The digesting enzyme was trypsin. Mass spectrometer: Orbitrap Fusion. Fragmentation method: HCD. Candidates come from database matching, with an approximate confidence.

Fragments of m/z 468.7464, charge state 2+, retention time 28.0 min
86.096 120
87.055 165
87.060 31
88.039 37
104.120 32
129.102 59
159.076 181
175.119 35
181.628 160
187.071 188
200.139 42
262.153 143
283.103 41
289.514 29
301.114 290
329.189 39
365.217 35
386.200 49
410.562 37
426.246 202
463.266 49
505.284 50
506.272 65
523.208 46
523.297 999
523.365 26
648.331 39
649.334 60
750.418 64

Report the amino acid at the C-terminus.
Arginine, R.

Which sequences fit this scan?
DANIPPGPR
Estimated probability: 0.99
Also possible: n/a

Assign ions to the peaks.
y1: 175.119
y3: 329.189
y4: 426.246
y5: 523.297
y5++: 262.153
y7: 750.418
b2: 187.071
b3: 301.114
y5-NH3: 506.272
b3-H2O: 283.103
a1: 88.039
a2: 159.076
int(IPPG): 365.217
Imm-L/I: 86.096
Imm-N: 87.055